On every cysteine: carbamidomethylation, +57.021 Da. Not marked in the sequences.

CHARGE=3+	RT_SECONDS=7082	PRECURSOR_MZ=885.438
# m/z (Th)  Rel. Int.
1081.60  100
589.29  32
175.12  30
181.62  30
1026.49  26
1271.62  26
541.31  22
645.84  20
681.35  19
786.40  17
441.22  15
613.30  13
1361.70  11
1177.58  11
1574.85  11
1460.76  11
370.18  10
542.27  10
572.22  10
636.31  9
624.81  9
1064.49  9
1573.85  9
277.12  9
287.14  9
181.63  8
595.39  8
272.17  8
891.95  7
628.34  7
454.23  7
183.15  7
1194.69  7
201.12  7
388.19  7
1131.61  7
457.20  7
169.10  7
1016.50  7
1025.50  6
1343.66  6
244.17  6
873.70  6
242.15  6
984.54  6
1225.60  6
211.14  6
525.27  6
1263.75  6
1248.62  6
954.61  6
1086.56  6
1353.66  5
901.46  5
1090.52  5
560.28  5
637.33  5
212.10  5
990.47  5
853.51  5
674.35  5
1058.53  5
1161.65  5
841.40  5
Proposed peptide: [Acetyl]-MLTATAEVPAAVDAPASTEPAWAWR
Match confidence: 0.90
Modifications: acetylation on the N-terminus; Molecular formula: C119H180N30O37S; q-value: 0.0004; Protein's organism: Cricetulus griseus; Residues whose order the peaks leave open: M1-L2, A4-T5, A6-A14, P15-S17, T18-E19, P20-W24
Explained peaks:
- y1, 175.12
- int. AAV, 242.15
- b2, 287.14
- b3-H2O, 370.18
- b3, 388.19
- b4-H2O, 441.22
- int. PAAVD, 454.23
- int. PAAVDA, 525.27
- b5-H2O, 542.27
- b5, 560.28
- b6-H2O, 613.30
- y11 2+, 636.31
- y6, 786.40
- y8, 1016.50
- y11, 1271.62

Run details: organism=Cricetulus griseus. Experimental condition: strain: CHO-K1GS (non-antibody producing); material: cell pellet; medium: CD FortiCHO with 4 mM L-glutamine; treatment: cycloheximide before harvest; dose: 100 µg/ml for 5 min; time: 96 h (exponential phase). The protein sample was treated with trypsin for digestion. Setup: Orbitrap Eclipse, HCD.